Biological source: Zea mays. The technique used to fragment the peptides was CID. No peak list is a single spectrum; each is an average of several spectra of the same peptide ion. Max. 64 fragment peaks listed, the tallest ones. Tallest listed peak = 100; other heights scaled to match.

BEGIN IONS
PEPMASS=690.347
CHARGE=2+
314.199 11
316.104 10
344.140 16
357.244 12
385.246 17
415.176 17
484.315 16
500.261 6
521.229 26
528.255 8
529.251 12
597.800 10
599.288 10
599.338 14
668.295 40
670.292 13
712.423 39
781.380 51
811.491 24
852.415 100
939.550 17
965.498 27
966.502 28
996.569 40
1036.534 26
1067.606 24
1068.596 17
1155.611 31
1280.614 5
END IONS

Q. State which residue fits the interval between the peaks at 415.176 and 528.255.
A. Peak-to-peak difference 113.079; matches leucine or isoleucine (L/I), residue mass 113.084.

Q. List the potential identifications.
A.
#1 VDEALALFDQMK (confidence 99%)

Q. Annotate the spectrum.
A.
y4	521.229
y5	668.295
y6	781.380
y7	852.415
y8	965.498
y9	1036.534
b3	344.140
b4	415.176
b5	528.255
b6	599.288
a5	500.261
int DEA	316.104
y8 M+1	966.502